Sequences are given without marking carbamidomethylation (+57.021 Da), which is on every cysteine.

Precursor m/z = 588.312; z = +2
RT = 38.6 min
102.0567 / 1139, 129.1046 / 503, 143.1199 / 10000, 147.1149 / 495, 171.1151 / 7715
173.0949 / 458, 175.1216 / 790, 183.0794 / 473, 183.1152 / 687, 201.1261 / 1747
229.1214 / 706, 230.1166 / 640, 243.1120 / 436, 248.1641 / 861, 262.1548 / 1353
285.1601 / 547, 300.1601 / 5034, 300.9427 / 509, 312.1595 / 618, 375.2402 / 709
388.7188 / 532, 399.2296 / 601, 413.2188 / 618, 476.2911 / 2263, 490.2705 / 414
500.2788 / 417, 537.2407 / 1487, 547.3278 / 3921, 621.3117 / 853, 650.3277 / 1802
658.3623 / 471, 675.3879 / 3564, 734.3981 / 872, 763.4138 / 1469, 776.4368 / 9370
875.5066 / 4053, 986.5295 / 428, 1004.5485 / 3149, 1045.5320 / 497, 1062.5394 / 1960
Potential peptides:
1. IGNQLLCETK (90%)
Molecular formula: C49H86N14O17S; Theoretical neutral mass: 1174.6016 Da; Share of listed intensity explained: 39%; Backbone bonds with an ion: 8 of 9; From protein: ATP-binding cassette domain-containing protein (RAK27_16355, A0AAW9K370); Protein positions: 61-70; Species: Carnobacterium maltaromaticum; Order not shown by the fragments: C7-E8
Marked peaks:
102.0567 / 1139 <E immonium>, 129.1046 / 503 <y1-H2O>, 143.1199 / 10000 <a2>, 147.1149 / 495 <y1>, 171.1151 / 7715 <b2>
173.0949 / 458 <?>, 175.1216 / 790 <?>, 183.0794 / 473 <?>, 183.1152 / 687 <?>, 201.1261 / 1747 <?>
229.1214 / 706 <?>, 230.1166 / 640 <?>, 243.1120 / 436 <?>, 248.1641 / 861 <y2>, 262.1548 / 1353 <?>
285.1601 / 547 <b3>, 300.1601 / 5034 <?>, 300.9427 / 509 <?>, 312.1595 / 618 <?>, 375.2402 / 709 <?>
388.7188 / 532 <?>, 399.2296 / 601 <?>, 413.2188 / 618 <b4>, 476.2911 / 2263 <?>, 490.2705 / 414 <?>
500.2788 / 417 <?>, 537.2407 / 1487 <y4>, 547.3278 / 3921 <?>, 621.3117 / 853 <?>, 650.3277 / 1802 <y5>
658.3623 / 471 <?>, 675.3879 / 3564 <?>, 734.3981 / 872 <?>, 763.4138 / 1469 <y6>, 776.4368 / 9370 <?>
875.5066 / 4053 <?>, 986.5295 / 428 <?>, 1004.5485 / 3149 <?>, 1045.5320 / 497 <?>, 1062.5394 / 1960 <y9>

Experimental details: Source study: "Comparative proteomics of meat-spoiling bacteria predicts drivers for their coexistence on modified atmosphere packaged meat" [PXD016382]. Recorded for this sample: material: bacterial cells; medium: meat simulation medium; time: exponential growth phase. Enzyme: trypsin. The mass spectrometer used was Q Exactive HF-X, with HCD as the fragmentation method.